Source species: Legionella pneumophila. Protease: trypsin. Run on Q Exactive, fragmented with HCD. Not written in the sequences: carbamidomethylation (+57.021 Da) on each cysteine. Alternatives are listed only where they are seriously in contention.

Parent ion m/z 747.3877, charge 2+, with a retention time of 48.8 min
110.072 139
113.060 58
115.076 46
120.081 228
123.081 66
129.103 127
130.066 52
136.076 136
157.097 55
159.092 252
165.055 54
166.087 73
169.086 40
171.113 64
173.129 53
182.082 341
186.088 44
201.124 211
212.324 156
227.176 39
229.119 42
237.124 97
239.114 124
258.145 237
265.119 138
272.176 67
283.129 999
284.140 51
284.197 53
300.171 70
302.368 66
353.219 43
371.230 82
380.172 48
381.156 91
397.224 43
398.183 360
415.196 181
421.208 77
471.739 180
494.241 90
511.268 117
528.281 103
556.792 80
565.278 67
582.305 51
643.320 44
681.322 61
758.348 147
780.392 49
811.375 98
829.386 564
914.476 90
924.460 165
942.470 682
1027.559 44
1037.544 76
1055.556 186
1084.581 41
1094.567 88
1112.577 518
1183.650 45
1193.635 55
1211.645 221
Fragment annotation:
| m/z | ion |
|---|---|
| 182.082 | y1 |
| 283.129 | y2 |
| 239.114 | b2 |
| 643.320 | b6 |
| 758.348 | b7 |
| 829.386 | b8 |
| 415.196 | b8^2+ |
| 942.470 | b9 |
| 471.739 | b9^2+ |
| 1055.556 | b10 |
| 528.281 | b10^2+ |
| 1112.577 | b11 |
| 556.792 | b11^2+ |
| 1211.645 | b12 |
| 265.119 | y2-H2O |
| 421.208 | y4-H2O |
| 811.375 | b8-H2O |
| 924.460 | b9-H2O |
| 1037.544 | b10-H2O |
| 1094.567 | b11-H2O |
| 1193.635 | b12-H2O |
| 914.476 | a9 |
| 1027.559 | a10 |
| 1084.581 | a11 |
| 1183.650 | a12 |
| 129.103 | int GV-CO |
| 157.097 | int GV |
| 171.113 | int LG |
| 173.129 | int LS-CO |
| 201.124 | int LS |
| 227.176 | int LL |
| 258.145 | int LSG |
| 284.197 | int LLG |
| 371.230 | int LGVT |
| 110.072 | imm H |
| 120.081 | imm F |
| 136.076 | imm Y |
Top candidate: HTLSGFDALLGVTY (prob. 0.70); else HTLGSFDALLGVTY (prob. 0.25)
Two adjacent residues could be the other way round.
Observed mass: 1492.761 Da